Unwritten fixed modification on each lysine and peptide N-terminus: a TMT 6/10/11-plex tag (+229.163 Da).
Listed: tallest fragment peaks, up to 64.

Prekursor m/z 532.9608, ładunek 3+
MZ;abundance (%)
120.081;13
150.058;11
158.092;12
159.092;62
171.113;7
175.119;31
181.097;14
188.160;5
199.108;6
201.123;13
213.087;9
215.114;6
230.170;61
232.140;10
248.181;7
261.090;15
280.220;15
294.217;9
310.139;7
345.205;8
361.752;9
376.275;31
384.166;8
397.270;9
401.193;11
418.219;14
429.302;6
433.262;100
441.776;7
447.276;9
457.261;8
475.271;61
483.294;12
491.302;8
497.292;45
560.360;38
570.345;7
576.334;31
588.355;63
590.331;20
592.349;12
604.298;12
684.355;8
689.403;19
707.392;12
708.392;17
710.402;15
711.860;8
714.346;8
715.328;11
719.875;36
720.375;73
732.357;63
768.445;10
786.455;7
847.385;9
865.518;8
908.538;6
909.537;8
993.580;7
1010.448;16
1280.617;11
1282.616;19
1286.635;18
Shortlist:
* KYDQWWGR (firm, 99%)
Modified residues: only the fixed ones
Formula: C70[13C]8H111N17[15N]2O17
Monoisotopic mass: 1595.8614 Da
Precursor error: -0.5 ppm
Share of listed intensity explained: 41%
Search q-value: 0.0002
Neutral mass: 1595.861 Da
Residues whose order the peaks leave open: none
Peaks accounted for:
b3(2+): 433.262
y5: 732.357
immonium W: 159.092
whole tag: 230.170
b4(2+): 497.292
y1: 175.119
b5(2+): 590.331
y7: 1010.448
y3: 418.219
y1-17: 158.092
y4: 604.298
y3-17: 401.193
y5-17: 715.328
y2: 232.140
y6: 847.385
b1(2+): 294.217
b3: 865.518
b4: 993.580
y2-17: 215.114

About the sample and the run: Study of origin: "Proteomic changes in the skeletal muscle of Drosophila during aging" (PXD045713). The sample is from Drosophila melanogaster. Sample conditions: run type: fraction series; strain: w1118; material: thorax (skeletal muscle), male; mixed conditions: age 1 week and 8 weeks; fraction: 8. Proteolytic enzyme: trypsin. Instrument: Orbitrap Fusion; fragmentation: HCD.